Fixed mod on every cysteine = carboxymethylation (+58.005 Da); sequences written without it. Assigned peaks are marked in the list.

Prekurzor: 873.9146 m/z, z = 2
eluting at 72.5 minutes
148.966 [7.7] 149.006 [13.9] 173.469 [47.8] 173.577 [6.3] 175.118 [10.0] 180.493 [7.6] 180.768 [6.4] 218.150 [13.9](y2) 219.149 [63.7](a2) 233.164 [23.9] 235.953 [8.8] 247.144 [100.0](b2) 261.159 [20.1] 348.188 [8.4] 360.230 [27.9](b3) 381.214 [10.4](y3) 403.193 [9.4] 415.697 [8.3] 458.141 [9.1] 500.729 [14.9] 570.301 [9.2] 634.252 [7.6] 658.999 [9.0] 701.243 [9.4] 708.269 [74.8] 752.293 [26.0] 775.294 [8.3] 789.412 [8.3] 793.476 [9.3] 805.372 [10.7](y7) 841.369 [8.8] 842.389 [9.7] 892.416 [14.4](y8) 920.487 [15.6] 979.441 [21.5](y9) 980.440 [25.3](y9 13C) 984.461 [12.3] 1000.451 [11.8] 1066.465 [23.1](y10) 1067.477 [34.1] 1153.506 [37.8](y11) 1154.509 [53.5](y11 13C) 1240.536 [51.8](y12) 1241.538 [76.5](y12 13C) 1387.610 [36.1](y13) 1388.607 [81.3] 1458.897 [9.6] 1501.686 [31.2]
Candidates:
1. VFIFSSSSSSSSYYAK | confident
Formula: C80H115N17O27; Precursor mass error: -0.1 ppm; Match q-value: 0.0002; Measured neutral mass: 1745.815 Da; Order not shown by the fragments: V1-F2, S10-Y13, A15-K16

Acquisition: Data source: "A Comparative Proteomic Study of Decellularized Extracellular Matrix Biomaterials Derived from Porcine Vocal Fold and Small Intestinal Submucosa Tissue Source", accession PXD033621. In terms of species, the sample is from Sus scrofa. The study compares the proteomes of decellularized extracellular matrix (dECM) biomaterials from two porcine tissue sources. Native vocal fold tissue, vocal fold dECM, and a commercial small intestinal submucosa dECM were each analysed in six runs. Sample details: material: small intestinal submucosa; treatment: decellularized (commercial). Proteolysis was carried out with trypsin. The mass spectrometer used for acquisition was Orbitrap Fusion.